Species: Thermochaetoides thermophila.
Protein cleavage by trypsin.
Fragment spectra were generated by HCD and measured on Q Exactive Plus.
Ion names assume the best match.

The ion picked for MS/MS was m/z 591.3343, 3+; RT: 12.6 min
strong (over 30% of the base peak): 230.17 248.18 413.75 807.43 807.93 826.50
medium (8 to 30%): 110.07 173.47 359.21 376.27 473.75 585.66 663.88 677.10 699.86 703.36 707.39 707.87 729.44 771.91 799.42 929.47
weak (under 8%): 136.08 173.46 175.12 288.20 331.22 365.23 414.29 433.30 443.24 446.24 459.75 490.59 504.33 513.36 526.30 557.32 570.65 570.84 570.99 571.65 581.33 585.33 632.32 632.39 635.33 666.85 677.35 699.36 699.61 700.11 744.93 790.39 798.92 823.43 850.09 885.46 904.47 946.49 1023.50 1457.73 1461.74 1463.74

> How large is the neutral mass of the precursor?
Multiplying (m/z − 1.00728) by 3 gives a neutral mass of 1770.981 Da.

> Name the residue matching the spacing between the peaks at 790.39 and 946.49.
It works out to 156.10, which fits arginine (R) (residue mass 156.10).

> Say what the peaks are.
376.27 [y1+ +K[TMT6plex]], 504.33 [y2+ +Q], 632.39 [y3+ +Q], 729.44 [y4+ +P], 365.23 [y4++], 826.50 [y5+ +P], 413.75 [y5++], 570.84 [y8++ +ASR], 663.88 [y9++ +W], 707.39 [y10++ +S], 359.21 [b1+ +[TMT6plex]-E], 446.24 [b2+ +S], 632.32 [b3+ +W], 703.36 [b4+ +A], 790.39 [b5+ +S], 946.49 [b6+ +R], 473.75 [b6++], 929.47 [b6-NH3+], 331.22 [a1+], 585.33 [parent-H2O+++], 585.66 [parent-NH3+++], 230.17 [whole tag]

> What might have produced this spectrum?
[TMT6plex]-ESWASRPPQQK[TMT6plex] - very strong, 99%

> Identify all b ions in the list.
b1, b2, b3, b4, b5 and b6.